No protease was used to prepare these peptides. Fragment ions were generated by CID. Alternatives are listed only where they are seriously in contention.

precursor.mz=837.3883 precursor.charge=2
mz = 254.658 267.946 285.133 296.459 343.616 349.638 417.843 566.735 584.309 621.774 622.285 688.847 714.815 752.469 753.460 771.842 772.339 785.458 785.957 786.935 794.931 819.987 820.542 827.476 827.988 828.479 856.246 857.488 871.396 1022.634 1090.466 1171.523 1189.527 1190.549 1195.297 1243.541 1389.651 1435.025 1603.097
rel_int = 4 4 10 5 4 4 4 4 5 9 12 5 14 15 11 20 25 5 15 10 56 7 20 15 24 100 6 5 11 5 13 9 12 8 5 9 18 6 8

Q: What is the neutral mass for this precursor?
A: Result 1672.762 Da; calc: (m/z − 1.00728) × 2.

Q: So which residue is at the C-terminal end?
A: The residue is leucine or isoleucine (L/I).

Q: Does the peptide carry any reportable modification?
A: None.

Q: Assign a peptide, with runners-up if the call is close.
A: HFTVVGDDYHAWNI [high]

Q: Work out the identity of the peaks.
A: b2 at 285.133; b5 at 584.309; b11^2+ at 621.774; b12^2+ at 714.815; b13^2+ at 771.842; b13^2+ isotope at 772.339; b8 at 871.396; y9 at 1090.466; b10 at 1171.523; y10 at 1189.527; y12 at 1389.651

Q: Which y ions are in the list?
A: y9, y10 and y12.